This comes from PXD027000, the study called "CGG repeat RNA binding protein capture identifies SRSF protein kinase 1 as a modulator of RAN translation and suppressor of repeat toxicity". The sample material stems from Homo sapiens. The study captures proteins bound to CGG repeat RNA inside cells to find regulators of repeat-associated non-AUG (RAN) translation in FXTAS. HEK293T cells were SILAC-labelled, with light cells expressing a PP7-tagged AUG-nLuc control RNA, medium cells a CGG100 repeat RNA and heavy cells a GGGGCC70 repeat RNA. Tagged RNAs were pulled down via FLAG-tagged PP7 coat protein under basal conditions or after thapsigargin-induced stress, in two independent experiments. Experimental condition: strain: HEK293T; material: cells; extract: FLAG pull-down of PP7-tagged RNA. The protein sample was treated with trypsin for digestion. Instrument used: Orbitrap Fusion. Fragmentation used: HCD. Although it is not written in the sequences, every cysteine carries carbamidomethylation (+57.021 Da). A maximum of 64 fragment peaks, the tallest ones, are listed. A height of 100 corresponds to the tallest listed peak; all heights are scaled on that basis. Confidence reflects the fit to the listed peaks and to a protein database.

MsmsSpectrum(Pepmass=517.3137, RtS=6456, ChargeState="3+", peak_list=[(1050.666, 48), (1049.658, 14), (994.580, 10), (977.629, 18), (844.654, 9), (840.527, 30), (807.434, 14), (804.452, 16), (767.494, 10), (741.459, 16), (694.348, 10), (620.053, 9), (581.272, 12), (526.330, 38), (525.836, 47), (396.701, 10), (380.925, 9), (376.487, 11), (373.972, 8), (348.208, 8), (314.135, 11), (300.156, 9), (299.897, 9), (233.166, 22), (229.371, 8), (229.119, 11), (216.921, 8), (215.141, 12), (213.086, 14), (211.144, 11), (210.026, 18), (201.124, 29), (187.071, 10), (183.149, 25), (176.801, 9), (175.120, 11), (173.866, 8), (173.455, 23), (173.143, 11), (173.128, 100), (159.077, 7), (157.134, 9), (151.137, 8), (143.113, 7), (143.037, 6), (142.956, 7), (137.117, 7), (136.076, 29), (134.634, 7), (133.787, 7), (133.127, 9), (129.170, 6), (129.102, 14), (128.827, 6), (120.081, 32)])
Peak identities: {"151.14": "y1 +K[+4.0251]", "741.46": "y6", "840.53": "y7 +V", "1050.67": "y9 +PI", "525.84": "y9++", "201.12": "b2 +SL", "133.13": "y1-H2O", "173.13": "a2", "300.16": "int LGE"}
Peptide matches:
1. SLGEIPIVESEIK[+4.0251]K[+4.0251] [more likely than not, 65%]
Observed mass: 1548.919 Da